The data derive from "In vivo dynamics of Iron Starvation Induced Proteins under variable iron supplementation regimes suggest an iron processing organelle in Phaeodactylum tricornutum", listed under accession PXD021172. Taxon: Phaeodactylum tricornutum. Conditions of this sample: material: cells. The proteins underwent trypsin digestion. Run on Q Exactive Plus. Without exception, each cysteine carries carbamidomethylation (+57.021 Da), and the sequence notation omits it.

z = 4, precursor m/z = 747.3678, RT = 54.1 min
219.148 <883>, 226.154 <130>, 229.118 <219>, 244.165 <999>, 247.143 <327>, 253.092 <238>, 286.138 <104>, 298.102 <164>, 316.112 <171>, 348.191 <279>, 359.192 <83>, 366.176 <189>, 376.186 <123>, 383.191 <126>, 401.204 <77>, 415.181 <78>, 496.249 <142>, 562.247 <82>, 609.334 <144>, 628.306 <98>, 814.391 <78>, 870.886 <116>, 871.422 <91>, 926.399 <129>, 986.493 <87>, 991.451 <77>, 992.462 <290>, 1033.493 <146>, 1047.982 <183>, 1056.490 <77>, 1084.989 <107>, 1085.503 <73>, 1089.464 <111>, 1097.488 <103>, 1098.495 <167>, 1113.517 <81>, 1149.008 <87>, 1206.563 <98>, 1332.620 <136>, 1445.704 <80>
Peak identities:
244.165,y2 +PK
359.192,y3 +D
496.249,y4 +H
609.334,y5 +L
986.493,y8 +DYV
1332.620,y11 +SCV
1445.704,y12 +L
992.462,y17 2+
1056.490,y18 2+ +Q
348.191,b3 +TVF
871.422,b16 2+
226.154,y2-H2O
1047.982,y18-NH3 2+
298.102,internal EAD-H2O
316.112,internal EAD
366.176,internal LHD
376.186,internal FVE
415.181,internal VEAD
Leading candidate: TVFVEADIQGEQSHLSCVDYVLHDPK
Posterior probability: 0.90
Alternative assignments: none in contention
PTMs: only the fixed ones
Molecular formula: C131H200N34O44S
Monoisotopic mass: 2985.4178 Da
Precursor error: +8.1 ppm
Share of listed intensity explained: 49%
Source protein: ABC transporter domain-containing protein (PHATRDRAFT_27838, B7G0T6)
Location: 471-496
Protein's organism: Phaeodactylum tricornutum
Neutral mass: 2985.442 Da